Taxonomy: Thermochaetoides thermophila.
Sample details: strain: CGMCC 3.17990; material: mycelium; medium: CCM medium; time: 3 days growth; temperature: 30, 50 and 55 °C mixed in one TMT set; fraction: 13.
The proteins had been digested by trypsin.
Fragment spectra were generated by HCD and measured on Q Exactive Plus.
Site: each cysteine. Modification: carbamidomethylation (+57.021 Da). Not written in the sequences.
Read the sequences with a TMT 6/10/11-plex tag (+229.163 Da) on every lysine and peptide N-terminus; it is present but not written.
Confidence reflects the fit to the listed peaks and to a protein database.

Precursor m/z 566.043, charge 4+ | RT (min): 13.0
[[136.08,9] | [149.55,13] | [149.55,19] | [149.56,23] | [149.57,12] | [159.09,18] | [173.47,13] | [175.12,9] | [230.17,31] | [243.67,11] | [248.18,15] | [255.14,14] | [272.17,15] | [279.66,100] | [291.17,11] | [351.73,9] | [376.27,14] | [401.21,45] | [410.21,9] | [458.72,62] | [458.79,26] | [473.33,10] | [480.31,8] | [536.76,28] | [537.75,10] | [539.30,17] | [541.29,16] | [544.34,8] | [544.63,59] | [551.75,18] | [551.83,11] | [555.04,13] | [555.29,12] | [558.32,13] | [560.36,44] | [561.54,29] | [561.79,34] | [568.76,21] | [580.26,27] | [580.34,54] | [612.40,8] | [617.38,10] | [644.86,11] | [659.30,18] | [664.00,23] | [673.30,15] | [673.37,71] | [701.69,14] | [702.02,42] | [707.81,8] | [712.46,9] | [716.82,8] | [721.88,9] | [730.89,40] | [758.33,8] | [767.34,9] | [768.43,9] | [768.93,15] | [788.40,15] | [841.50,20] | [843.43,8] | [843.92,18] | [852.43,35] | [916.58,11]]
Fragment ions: 175.12 y1+ | 272.17 y2+ | 916.58 y6+ | 458.79 y6++ | 551.83 y7++ | 580.34 y8++ | 644.86 y9++ | 673.37 y10++ | 730.89 y11++ | 788.40 y12++ | 852.43 y13++ | 558.32 b3+ | 279.66 b3++ | 401.21 b5++ | 458.72 b6++ | 551.75 b8++ | 580.26 b9++ | 673.30 b10++ | 716.82 b11++ | 767.34 b12++ | 664.00 b14+++ | 255.14 y2-NH3+ | 612.40 y3-NH3+ | 721.88 y11-H2O++ | 843.43 y13-H2O++ | 843.92 y13-NH3++ | 541.29 b3-NH3+ | 707.81 b11-H2O++ | 758.33 b12-H2O++ | 561.54 precursor-H2O++++ | 561.79 precursor-NH3++++ | 159.09 W immonium | 230.17 tag ion
Call: RGDQDDGEGWSTVKPR
Probability: 0.90
Mods: only the fixed ones
Molecular formula: C90[13C]8H155N27[15N]2O32
Calculated mass: 2260.1602 Da
Cleavages seen: 12 of 15
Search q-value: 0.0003
Species: Chaetomium thermophilum